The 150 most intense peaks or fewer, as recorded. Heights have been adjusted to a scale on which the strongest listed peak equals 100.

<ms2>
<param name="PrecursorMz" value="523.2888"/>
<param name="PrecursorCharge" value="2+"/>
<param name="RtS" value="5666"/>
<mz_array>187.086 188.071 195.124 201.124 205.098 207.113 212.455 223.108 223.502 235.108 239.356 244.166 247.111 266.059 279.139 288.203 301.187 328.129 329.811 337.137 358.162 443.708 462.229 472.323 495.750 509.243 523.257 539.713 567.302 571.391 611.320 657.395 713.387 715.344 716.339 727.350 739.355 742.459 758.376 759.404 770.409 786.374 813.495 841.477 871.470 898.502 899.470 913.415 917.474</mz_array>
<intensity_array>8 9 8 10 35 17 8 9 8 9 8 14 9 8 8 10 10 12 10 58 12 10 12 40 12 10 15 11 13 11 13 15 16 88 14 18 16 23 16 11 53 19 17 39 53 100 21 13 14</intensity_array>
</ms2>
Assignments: 841.48 (y7+), 898.50 (y8+), 205.10 (b2+), 715.34 (b6+), 786.37 (b7+), 899.47 (b8+), 187.09 (b2-H2O+), 871.47 (a8+)
Hits: {"FGFLLDALK with a sodium ion in place of a proton (+21.982 Da); the site is not settled": "90%"}
Measured neutral mass: 1044.563 Da

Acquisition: The peptides come from proteins digested with trypsin. MS/MS on Q Exactive, fragmentation by HCD.